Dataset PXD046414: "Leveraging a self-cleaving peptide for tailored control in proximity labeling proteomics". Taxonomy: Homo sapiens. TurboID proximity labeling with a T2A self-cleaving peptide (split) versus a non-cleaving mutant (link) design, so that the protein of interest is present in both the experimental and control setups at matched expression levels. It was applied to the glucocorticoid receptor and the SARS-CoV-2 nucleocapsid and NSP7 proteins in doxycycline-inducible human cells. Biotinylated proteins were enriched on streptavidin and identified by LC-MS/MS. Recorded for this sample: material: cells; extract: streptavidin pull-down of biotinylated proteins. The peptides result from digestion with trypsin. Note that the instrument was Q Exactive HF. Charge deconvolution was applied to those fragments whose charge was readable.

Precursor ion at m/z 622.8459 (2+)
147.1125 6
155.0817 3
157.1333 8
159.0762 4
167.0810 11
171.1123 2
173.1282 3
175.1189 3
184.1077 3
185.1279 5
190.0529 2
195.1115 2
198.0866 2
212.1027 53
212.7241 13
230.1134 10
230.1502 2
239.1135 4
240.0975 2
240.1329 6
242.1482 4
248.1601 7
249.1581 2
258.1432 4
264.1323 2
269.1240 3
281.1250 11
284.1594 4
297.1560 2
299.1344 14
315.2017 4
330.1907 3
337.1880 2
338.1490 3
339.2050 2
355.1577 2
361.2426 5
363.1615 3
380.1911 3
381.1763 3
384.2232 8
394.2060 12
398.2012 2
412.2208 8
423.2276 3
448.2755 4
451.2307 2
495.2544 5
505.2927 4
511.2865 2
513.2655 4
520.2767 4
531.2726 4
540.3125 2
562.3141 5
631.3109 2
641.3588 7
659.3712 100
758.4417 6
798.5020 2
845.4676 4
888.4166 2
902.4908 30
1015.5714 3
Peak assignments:
- 147.1125: y1 +K
- 248.1601: y2 +T
- 361.2426: y3 +I
- 448.2755: y4 +S
- 505.2927: y5 +G
- 562.3141: y6 +G
- 659.3712: y7 +P
- 330.1907: y7++
- 758.4417: y8 +V
- 845.4676: y9 +S
- 902.4908: y10 +G
- 1015.5714: y11 +L
- 159.0762: b2 +GT
- 230.1134: b3 +A
- 230.1502: y2-H2O
- 641.3588: y7-H2O
- 212.1027: b3-H2O
- 155.0817: internal PG
- 157.1333: internal AL-CO
- 171.1123: internal LG
- 185.1279: internal AL
- 240.1329: internal LGS-H2O
- 242.1482: internal ALG
- 258.1432: internal LGS
- 284.1594: internal SVP
- 299.1344: internal PGGS
- 412.2208: internal PGGSI
- 513.2655: internal PGGSIT
ID: GTALGSVPGGSITK
Reliability: confident, 99%
Close rivals: none in contention
Theoretical neutral mass: 1243.6772 Da
Mass error: +0.0 ppm
Intensity explained: 69%
Source protein: Nuclear receptor corepressor 2 (NCOR2, Q9Y618)
Residues the ladder does not order: G1-T2